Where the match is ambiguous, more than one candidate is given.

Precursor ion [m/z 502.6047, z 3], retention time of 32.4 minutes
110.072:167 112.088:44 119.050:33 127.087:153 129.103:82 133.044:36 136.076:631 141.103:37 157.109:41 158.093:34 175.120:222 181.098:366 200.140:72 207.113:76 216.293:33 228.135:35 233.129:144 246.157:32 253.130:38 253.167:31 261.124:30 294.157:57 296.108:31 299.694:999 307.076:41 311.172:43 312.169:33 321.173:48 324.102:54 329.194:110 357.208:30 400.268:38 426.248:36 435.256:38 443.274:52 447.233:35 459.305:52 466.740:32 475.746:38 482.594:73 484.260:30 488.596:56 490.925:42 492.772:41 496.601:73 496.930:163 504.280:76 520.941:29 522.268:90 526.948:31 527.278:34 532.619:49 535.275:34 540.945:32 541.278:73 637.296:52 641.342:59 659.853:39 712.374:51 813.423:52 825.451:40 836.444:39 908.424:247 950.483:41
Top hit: [+57.0215]-VHLDDRDIRPGR
Estimated probability: 60%
Next best: VH[+57.0215]LDDRDIRPGR (prob. 15%)
Too few site-determining ions to place the modification firmly.
Annotated peaks, assuming the first:
110.072  imm. H
112.088  imm. R-NH3
129.103  a1
157.109  y1-H2O
158.093  y1-NH3
175.120  y1
294.157  b2
299.694  y5(2+)
312.169  y3-NH3
329.194  y3
357.208  y6(2+)
426.248  y7-H2O(2+)
435.256  y7(2+)
484.260  y8-NH3(2+)
492.772  y8(2+)
496.601  precursor-H2O(3+)
496.930  precursor-NH3(3+)
522.268  b4
541.278  y9-H2O(2+)
637.296  b5
908.424  b7

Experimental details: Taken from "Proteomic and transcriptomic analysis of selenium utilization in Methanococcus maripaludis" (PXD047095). Taxon: Methanococcus maripaludis. Sample details: strain: JJ (DSM 2067); genome: CP026606; material: cells; medium: McSe medium. Proteins were cut into peptides with trypsin. Instrument = Q Exactive; fragmentation = HCD.